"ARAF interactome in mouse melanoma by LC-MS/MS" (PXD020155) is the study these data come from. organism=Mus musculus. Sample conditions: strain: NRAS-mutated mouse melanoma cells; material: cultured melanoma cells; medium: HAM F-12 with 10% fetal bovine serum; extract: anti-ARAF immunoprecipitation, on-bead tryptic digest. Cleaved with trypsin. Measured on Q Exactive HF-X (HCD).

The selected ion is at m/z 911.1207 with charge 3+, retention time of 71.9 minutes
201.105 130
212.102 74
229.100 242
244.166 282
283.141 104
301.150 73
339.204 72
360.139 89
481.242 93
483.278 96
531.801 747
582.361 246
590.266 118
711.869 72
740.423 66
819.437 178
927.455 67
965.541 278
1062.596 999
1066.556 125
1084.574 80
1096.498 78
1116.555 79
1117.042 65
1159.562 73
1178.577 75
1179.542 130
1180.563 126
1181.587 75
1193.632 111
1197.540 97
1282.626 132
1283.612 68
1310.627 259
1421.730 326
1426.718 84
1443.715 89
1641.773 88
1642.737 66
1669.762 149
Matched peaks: y(2) +PK at 244.17, y(5) +PIQ at 582.36, y(7) +SA at 740.42, y(9) +PQ at 965.54, y(9)(2+) at 483.28, y(10) +P at 1062.60, y(10)(2+) at 531.80, y(11) +M at 1193.63, y(13) +PM at 1421.73, y(21)(2+) at 1116.56, b(4) at 301.15, b(12) at 1096.50, b(13) +T at 1197.54, b(14) +L at 1310.63, b(17) +PMM at 1669.76, b(4)-18 at 283.14, b(11)-18 at 927.46, b(13)-18 at 1179.54, a(14) at 1282.63, internal PM-28 at 201.11, internal PM at 229.10, internal PIQ at 339.20, internal PMM at 360.14, internal PPQSA at 481.24
Sequence: AAASAQTSSAVETLPMMPPQSAPIQPK, carrying a sodium ion in place of a proton (+21.982 Da) at an undetermined site
Conf.: weak